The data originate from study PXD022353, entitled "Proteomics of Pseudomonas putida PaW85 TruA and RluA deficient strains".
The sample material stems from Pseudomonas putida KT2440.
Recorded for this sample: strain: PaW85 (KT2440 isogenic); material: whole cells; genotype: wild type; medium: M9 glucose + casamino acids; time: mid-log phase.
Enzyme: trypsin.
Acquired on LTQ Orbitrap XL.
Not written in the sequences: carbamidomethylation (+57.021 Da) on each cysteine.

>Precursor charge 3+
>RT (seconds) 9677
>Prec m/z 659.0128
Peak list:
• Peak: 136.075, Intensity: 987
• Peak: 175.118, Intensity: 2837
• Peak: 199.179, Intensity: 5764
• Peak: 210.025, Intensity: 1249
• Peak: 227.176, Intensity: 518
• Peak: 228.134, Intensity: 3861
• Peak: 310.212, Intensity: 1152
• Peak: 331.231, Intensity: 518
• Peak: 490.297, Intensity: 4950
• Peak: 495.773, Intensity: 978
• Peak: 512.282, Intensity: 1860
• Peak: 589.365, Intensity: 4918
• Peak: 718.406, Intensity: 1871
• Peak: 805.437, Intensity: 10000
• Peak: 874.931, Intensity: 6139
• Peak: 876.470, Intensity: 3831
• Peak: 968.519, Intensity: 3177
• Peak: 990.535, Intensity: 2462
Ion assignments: [(175.12, "y1"), (199.18, "a2"), (227.18, "b2"), (228.13, "int(IN)"), (490.30, "y4"), (589.37, "y5"), (718.41, "y6"), (805.44, "y7"), (874.93, "y15^2+"), (876.47, "y8"), (968.52, "b8")]
Hits: {"LINERLDNMASEVTTLR": "almost certain, 99%"}
Modifications: none; Molecular formula: C82H143N25O29S; Monoisotopic mass: 1974.0204 Da; Precursor error: -1.9 ppm; Matched intensity: 84%; Cleavages seen: 8 of 16; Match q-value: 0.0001; Protein: YicC family protein (PP_5295, Q88C88); Protein's organism: Pseudomonas putida; Residues the ladder does not order: N3-N8, T14-L16